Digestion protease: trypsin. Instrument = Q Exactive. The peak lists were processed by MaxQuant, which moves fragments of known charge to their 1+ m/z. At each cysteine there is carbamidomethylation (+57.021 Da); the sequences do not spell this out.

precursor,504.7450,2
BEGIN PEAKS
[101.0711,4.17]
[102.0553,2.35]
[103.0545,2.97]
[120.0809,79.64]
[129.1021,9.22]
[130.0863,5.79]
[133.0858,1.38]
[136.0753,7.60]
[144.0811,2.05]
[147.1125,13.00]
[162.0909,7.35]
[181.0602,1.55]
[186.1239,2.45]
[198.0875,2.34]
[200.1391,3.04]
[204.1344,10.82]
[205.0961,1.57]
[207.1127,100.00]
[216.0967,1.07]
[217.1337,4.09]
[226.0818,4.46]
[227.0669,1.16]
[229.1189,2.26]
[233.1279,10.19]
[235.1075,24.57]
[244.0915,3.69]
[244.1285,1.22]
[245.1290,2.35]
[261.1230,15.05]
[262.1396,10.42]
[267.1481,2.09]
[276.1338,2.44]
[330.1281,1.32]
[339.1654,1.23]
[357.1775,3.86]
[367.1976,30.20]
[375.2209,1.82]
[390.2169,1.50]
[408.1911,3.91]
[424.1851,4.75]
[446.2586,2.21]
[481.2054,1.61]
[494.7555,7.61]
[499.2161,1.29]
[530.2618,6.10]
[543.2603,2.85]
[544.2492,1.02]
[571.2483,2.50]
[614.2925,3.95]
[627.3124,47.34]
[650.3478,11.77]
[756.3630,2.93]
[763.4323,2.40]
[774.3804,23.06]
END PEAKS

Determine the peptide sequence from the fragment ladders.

Converting the precursor at m/z 504.7450 (2+) to neutral mass gives 1007.475 Da.

The y ladder begins at 19.018 (water plus a proton) and is read from the C-terminus:
y1 147.1125: +128.0947 = K
y2 204.1344: +57.0219 = G
y3 367.1976: +163.0632 = Y
y4 530.2618: +163.0642 = Y
y5 627.3124: +97.0506 = P
y6 774.3804: +147.0680 = F
Step from the last y ion to MH+: 234.10 = a mass that would fit A + Y, or F + S, or H + P

What the steps support is [gap 234.10]FPYYGK; they leave the rest open.

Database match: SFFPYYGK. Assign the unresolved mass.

- SF: calculated 234.100, observed 234.10
The peptide's calculated mass is 1007.475 Da.

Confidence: 99%
Annotated peaks: 120.0809: Imm-F, 129.1021: y1-H2O, 130.0863: y1-NH3, 136.0753: Imm-Y, 147.1125: y1, 186.1239: y2-H2O, 204.1344: y2, 207.1127: a2, 217.1337: int FP-CO, 233.1279: int PY-CO, 235.1075: b2, 245.1290: int FP, 261.1230: int PY, 367.1976: y3, 408.1911: int FPY, 424.1851: int PYY, 481.2054: int PYYG, 530.2618: y4, 627.3124: y5, 774.3804: y6